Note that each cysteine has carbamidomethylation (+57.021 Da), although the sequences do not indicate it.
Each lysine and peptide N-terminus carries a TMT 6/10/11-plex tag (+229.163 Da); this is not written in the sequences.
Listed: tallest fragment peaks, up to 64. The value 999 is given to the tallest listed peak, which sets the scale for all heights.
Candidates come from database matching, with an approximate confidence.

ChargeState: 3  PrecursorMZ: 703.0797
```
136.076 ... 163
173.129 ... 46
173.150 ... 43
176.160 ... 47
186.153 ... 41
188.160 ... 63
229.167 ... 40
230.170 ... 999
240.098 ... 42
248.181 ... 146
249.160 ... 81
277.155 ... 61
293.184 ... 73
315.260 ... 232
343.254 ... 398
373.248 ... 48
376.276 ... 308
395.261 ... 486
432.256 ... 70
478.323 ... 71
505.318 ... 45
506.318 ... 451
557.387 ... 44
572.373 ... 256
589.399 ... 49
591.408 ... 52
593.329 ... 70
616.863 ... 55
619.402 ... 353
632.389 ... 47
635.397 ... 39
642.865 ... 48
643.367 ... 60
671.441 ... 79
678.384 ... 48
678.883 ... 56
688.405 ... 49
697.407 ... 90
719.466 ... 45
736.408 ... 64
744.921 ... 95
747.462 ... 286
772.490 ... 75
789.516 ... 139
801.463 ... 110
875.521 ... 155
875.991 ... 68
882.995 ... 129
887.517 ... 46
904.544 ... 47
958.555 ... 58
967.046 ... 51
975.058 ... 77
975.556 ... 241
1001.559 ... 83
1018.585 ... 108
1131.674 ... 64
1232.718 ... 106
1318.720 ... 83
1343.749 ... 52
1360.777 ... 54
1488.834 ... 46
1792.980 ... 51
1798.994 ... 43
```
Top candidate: LYLQQTLNDTVGRK
ID confidence: confident
Modified residues: only the fixed ones
Monoisotopic mass: 2106.2203 Da
Bond coverage: 11 of 13
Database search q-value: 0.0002
Organism: Homo sapiens
Neutral mass: 2106.217 Da
Residues the ladder does not order: T10-V11, G12-R13
Ions assigned:
```
136.076 ... 163 [imm Y]
173.129 ... 46 [n/a]
173.150 ... 43 [n/a]
176.160 ... 47 [n/a]
186.153 ... 41 [n/a]
188.160 ... 63 [n/a]
229.167 ... 40 [n/a]
230.170 ... 999 [cleaved tag]
240.098 ... 42 [n/a]
248.181 ... 146 [n/a]
249.160 ... 81 [internal YL-CO]
277.155 ... 61 [internal YL]
293.184 ... 73 [n/a]
315.260 ... 232 [a1]
343.254 ... 398 [b1]
373.248 ... 48 [n/a]
376.276 ... 308 [y1]
395.261 ... 486 [y5^2+]
432.256 ... 70 [n/a]
478.323 ... 71 [a2]
505.318 ... 45 [n/a]
506.318 ... 451 [b2]
557.387 ... 44 [n/a]
572.373 ... 256 [y3-NH3]
589.399 ... 49 [y3]
591.408 ... 52 [a3]
593.329 ... 70 [n/a]
616.863 ... 55 [y9^2+]
619.402 ... 353 [b3]
632.389 ... 47 [n/a]
635.397 ... 39 [n/a]
642.865 ... 48 [n/a]
643.367 ... 60 [n/a]
671.441 ... 79 [y4-NH3]
678.384 ... 48 [n/a]
678.883 ... 56 [n/a]
688.405 ... 49 [n/a]
697.407 ... 90 [prec-NH3^3+]
719.466 ... 45 [a4]
736.408 ... 64 [y11-NH3^2+]
744.921 ... 95 [y11^2+]
747.462 ... 286 [b4]
772.490 ... 75 [y5-NH3]
789.516 ... 139 [y5]
801.463 ... 110 [y12^2+]
875.521 ... 155 [b5]
875.991 ... 68 [n/a]
882.995 ... 129 [y13^2+]
887.517 ... 46 [y6-NH3]
904.544 ... 47 [y6]
958.555 ... 58 [b6-H2O]
967.046 ... 51 [n/a]
975.058 ... 77 [n/a]
975.556 ... 241 [n/a]
1001.559 ... 83 [y7-NH3]
1018.585 ... 108 [y7]
1131.674 ... 64 [y8]
1232.718 ... 106 [y9]
1318.720 ... 83 [b9]
1343.749 ... 52 [y10-NH3]
1360.777 ... 54 [y10]
1488.834 ... 46 [y11]
1792.980 ... 51 [n/a]
1798.994 ... 43 [n/a]
```

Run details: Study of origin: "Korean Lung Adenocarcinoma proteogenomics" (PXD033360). Organism: Homo sapiens. Digest: trypsin. For these measurements the instrument was Q Exactive and fragmentation was done by HCD.